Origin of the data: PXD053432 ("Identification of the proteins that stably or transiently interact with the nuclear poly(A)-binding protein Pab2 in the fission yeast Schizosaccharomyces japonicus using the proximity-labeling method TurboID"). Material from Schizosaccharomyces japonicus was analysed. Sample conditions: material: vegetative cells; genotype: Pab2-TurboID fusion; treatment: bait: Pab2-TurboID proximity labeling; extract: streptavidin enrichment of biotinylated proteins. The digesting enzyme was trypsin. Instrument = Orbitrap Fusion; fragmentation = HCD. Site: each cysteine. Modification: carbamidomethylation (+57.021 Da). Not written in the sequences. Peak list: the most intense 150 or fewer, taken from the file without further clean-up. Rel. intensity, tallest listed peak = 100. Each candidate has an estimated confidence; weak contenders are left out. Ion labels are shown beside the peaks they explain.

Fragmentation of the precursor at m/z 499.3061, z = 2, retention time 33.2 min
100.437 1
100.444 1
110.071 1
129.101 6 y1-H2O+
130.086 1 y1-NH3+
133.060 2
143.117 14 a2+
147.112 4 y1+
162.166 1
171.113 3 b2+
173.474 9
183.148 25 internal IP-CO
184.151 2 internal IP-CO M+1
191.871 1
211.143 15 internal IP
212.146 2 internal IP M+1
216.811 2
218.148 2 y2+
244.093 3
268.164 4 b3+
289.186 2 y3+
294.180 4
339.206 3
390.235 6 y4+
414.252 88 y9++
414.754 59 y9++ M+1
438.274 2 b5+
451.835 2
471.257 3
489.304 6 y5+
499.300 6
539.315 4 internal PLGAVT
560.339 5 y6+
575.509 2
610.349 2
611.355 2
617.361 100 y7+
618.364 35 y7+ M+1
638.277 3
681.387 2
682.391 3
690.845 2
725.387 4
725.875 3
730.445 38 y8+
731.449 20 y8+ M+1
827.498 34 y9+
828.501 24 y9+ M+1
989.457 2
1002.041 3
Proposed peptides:
  GIPLGAVTAAK (near certain)
Modified residues: none; Molecular formula: C45H80N12O13; Calculated monoisotopic mass: 996.5968 Da; Intensity explained: 88%; Protein match: orotate phosphoribosyltransferase (ura5, B6JWC0); Organism: Schizosaccharomyces japonicus; Precursor neutral mass: 996.598 Da; Residues the ladder does not order: G1-I2